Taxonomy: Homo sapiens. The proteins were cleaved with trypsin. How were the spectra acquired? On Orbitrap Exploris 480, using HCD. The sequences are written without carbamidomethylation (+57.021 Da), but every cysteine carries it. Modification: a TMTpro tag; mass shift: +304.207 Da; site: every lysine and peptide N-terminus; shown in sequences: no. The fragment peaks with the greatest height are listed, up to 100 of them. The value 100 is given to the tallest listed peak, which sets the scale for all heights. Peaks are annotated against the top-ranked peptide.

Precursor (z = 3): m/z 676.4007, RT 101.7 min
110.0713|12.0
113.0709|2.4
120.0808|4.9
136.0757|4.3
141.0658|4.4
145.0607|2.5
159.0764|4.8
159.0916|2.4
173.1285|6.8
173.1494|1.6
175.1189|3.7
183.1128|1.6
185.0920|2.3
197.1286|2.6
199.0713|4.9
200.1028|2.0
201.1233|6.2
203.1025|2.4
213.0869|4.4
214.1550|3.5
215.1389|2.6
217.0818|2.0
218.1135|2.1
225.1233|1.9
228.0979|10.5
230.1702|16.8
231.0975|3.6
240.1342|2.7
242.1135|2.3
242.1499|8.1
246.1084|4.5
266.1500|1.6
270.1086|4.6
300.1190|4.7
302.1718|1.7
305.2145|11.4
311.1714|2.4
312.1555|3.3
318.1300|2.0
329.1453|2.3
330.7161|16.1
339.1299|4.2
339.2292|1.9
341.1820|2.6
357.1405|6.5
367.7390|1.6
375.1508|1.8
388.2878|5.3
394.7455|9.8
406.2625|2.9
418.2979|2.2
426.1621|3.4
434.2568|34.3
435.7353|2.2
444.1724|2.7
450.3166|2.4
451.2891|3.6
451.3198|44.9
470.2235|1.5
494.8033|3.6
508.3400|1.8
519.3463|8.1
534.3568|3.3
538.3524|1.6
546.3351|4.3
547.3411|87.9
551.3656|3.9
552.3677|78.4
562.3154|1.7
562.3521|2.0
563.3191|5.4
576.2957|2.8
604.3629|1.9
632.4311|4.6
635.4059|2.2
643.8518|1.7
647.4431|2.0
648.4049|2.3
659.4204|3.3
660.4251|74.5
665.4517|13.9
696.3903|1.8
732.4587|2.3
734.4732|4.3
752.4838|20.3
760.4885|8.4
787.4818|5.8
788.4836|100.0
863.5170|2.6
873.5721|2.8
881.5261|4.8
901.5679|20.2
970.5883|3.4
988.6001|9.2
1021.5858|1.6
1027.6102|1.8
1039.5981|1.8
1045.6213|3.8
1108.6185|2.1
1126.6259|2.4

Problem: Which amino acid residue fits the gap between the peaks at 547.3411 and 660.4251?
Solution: The gap comes to 113.0840. The residue that fits is leucine or isoleucine (L/I), residue mass 113.0841.

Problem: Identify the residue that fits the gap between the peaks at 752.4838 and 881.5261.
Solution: Peak-to-peak difference 129.0423; matches glutamate (E), residue mass 129.0426.

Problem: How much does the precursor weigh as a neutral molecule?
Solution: 2026.180 Da, where the mass equals 3 times (m/z − 1.00728).

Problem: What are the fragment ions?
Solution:
y1 +K	451.3198
y2 +T	552.3677
y3 +L	665.4517
y4 +S	752.4838
y5 +E	881.5261
y7 +GT	1039.5981
y8 +S	1126.6259
b1 +E	434.2568
b2 +I	547.3411
b3 +I	660.4251
b4 +Q	788.4836
b5 +I	901.5679
b6 +S	988.6001
b7 +G	1045.6213
y2-H2O	534.3568
y3-H2O	647.4431
y4-H2O	734.4732
y4-H2O++	367.7390
y5-H2O	863.5170
y7-H2O	1021.5858
y8-H2O	1108.6185
b6-H2O	970.5883
b7-H2O	1027.6102
a1	406.2625
a2	519.3463
a3	632.4311
a4	760.4885
a5	873.5721
int(GT-H2O)	141.0658
int(SG)	145.0607
int(GT)	159.0764
int(IS-CO)	173.1285
int(IS-H2O)	183.1128
int(LT-H2O)	197.1286
int(ES-H2O)	199.0713
int(IS)	201.1233
int(TE-CO)	203.1025
int(TE-H2O)	213.0869
int(IQ-CO)	214.1550
int(LT)	215.1389
int(ES)	217.0818
int(SGT-H2O)	228.0979
int(TE)	231.0975
int(IQ)	242.1499
int(SGT)	246.1084
int(TES-H2O)	300.1190
int(SLT)	302.1718
int(TES)	318.1300
int(SGTE)	375.1508
intact tag	305.2145

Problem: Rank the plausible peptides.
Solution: EIIQISGTESLTK 99%

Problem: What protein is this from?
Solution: Serine/threonine-protein kinase TNNI3K (TNNI3K, Q59H18), residues 288 to 300.